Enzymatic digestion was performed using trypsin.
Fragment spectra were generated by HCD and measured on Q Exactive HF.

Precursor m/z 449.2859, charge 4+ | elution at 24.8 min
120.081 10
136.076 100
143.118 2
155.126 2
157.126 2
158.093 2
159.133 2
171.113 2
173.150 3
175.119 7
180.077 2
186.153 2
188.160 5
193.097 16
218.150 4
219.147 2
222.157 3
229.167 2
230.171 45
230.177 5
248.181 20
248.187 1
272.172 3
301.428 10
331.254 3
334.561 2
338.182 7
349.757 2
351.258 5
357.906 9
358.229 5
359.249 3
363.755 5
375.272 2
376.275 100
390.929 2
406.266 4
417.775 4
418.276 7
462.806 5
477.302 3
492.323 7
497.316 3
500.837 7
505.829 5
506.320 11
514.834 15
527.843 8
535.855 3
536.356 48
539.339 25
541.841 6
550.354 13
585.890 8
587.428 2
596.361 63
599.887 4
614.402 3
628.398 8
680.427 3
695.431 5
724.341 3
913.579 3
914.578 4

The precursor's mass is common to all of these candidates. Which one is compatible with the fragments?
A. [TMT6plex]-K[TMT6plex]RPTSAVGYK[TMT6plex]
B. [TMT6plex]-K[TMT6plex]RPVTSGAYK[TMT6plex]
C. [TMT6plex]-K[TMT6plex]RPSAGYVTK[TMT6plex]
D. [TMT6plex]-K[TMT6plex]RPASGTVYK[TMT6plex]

Best fit: A

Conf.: 0.99
Matched peaks:
imm Y	136.076
int AV-CO	143.118
int AV	171.113
tag ion	230.171
y1-NH3+	359.249
b2-NH3++	363.755
y1+	376.275
b4-NH3++	462.806
b5-H2O++	505.829
b5-NH3++	506.320
b5++	514.834
y2+	539.339
b6-NH3++	541.841
b6++	550.354
b1+	587.428
y3+	596.361
b7++	599.887
b8++	628.398
y4+	695.431